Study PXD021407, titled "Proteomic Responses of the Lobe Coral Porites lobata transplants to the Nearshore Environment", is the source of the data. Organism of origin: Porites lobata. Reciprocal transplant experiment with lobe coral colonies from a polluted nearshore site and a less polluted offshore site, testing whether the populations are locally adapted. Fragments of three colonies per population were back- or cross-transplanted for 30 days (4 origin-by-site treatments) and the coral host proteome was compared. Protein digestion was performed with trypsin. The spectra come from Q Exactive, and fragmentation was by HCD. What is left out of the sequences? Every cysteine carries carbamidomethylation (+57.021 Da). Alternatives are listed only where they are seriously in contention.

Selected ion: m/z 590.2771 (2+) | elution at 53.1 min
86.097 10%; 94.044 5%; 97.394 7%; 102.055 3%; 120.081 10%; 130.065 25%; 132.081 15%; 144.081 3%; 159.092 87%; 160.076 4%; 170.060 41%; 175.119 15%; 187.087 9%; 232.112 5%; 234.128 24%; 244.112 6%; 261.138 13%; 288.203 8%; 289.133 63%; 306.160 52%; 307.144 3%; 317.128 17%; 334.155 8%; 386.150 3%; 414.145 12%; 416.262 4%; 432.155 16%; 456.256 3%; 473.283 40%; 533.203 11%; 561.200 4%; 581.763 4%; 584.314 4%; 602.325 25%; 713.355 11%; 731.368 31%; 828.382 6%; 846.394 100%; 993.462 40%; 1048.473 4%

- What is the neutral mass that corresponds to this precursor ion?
  1178.540 Da, found by subtracting 1.00728 from the m/z and multiplying the difference by 2.

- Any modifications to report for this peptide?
  No, none to report.

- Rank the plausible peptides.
  WFDEEGQLR (almost certain, 99%)

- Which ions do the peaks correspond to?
  86.097 [immonium L/I] | 102.055 [immonium E] | 120.081 [immonium F] | 159.092 [immonium W] | 175.119 [y1] | 288.203 [y2] | 306.160 [a2] | 334.155 [b2] | 416.262 [y3] | 456.256 [y4-NH3] | 473.283 [y4] | 581.763 [prec-NH3 2+] | 584.314 [y5-H2O] | 602.325 [y5] | 713.355 [y6-H2O] | 731.368 [y6] | 828.382 [y7-H2O] | 846.394 [y7] | 993.462 [y8]

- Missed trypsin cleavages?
  No missed sites.

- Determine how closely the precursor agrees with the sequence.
  A theoretical m/z of 590.2751 puts the error at +3.4 ppm.

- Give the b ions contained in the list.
  b2.

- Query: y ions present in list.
  y1, y2, y3, y4, y5, y6, y7 and y8.